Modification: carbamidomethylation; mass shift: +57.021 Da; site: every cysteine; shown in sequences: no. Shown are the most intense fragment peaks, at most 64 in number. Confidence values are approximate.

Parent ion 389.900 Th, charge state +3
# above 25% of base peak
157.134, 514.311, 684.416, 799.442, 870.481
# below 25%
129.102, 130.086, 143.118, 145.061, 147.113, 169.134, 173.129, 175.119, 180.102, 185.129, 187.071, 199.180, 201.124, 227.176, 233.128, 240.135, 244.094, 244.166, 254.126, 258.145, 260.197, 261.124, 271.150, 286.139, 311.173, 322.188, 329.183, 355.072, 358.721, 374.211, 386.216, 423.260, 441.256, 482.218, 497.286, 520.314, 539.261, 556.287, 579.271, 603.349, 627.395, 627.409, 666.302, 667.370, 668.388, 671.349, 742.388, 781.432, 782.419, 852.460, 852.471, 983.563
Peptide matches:
1. AIIAN(deam)GINRPK: 99%
Modifications: deamidation on N5
Share of listed intensity explained: 75%
Annotation: y1-H2O 129.102, y1-NH3 130.086, y1 147.113, a2 157.134, b2 185.129, int. AN(deam) 187.071, int. II-CO 199.180, int. II 227.176, int. AN(deam)G 244.094, y2 244.166, int. NR 271.150, int. N(deam)GI 286.139, int. GINR 441.256, y4-NH3 497.286, y4 514.311, y5 627.395, y6 684.416, y7-NH3 782.419, y7 799.442, y8 870.481, y9 983.563

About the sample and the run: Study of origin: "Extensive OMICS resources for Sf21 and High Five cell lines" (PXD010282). Species listed for the study: Spodoptera frugiperda and Trichoplusia ni. The sample: strain: High Five; material: cells; extract: tryptic peptides, high pH reversed-phase prefractionated; method: MaxQuant Andromeda peak list, HCD FTMS. The enzyme used for digestion was trypsin. Note that fragments of known charge are reported as if singly charged.